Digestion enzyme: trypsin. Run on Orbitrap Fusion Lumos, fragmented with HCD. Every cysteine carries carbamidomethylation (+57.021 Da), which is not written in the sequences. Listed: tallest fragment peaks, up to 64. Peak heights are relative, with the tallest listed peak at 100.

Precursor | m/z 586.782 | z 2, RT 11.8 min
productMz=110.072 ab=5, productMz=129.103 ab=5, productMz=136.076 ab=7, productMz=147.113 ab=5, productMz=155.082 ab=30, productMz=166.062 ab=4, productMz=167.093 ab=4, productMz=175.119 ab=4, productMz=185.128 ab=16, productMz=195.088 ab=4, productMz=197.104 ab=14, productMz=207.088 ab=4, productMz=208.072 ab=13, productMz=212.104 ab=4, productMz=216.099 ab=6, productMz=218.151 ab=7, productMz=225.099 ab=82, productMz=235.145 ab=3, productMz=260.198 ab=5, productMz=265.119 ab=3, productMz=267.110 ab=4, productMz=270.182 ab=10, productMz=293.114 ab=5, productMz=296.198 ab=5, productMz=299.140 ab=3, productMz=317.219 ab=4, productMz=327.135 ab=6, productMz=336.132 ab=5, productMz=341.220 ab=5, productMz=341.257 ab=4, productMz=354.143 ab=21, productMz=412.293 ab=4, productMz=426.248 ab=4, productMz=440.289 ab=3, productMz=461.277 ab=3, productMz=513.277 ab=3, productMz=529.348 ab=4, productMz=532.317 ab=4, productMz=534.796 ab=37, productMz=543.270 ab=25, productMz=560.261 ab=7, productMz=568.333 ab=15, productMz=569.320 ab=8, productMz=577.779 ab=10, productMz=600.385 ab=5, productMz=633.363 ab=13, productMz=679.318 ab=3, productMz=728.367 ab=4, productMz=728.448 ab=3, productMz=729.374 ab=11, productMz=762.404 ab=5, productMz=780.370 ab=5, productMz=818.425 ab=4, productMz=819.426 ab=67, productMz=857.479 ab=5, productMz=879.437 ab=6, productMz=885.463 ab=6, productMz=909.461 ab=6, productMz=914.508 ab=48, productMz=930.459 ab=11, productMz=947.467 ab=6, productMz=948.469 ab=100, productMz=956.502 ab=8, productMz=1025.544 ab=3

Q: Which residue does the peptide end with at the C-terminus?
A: The residue is arginine (R).

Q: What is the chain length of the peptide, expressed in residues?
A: Length: 10 residues.

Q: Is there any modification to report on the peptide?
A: Yes, the peptide is modified: a heavy SILAC label on R10.

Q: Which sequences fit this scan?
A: SHEGETAYIR(+10.01), near certain, 99%

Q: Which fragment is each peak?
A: y8 948.469; b2 225.099; y7 819.426; y9^2 543.270; b3 354.143; y1 185.128; a2 197.104; y5 633.363; y8-H2O 930.459; prec-H2O^2 577.779; imm Y 136.076; y6 762.404; b3-H2O 336.132; imm H 110.072; b2-H2O 207.088; internal-HE 267.110; y4 532.317; y3 461.277

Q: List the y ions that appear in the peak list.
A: y1, y3, y4, y5, y6, y7, y8 and y9.

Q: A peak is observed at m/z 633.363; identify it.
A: What appears at m/z 633.363 is y5, namely the last 5 residues (TAYIR), charge 1+.

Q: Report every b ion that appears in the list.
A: b2 and b3.

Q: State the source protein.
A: Serine/arginine-rich splicing factor 1 (SRSF1, Q07955), residues 182 to 191.